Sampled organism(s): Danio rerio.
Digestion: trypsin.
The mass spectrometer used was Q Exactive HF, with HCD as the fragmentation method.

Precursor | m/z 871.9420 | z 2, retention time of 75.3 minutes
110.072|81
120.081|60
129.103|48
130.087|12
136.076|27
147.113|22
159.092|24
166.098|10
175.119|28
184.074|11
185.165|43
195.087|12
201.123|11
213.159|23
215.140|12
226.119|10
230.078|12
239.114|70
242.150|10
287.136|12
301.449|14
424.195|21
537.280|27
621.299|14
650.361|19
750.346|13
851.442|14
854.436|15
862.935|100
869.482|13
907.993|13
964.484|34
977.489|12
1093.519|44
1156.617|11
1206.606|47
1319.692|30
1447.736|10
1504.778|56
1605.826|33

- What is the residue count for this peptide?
  Peptide length = 15 residues.

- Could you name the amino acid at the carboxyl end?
  R, arginine.

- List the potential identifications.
  1. HTGQLLETIESVMER, probability 0.99

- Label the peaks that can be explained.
  110.072: imm. H; 175.119: y1; 215.140: internal-TI; 239.114: b2; 242.150: internal-QL; 287.136: y2-NH3; 424.195: b4; 537.280: b5; 621.299: y5; 650.361: b6; 750.346: y6; 862.935: parent-H2O 2+; 964.484: y8; 1093.519: y9; 1206.606: y10; 1319.692: y11; 1447.736: y12; 1504.778: y13; 1605.826: y14

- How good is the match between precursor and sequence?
  The expected m/z is 871.9407, making the error +1.5 ppm.

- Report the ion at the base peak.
  The signal at m/z 862.935 is annotated parent-H2O 2+: the whole peptide after loss of water.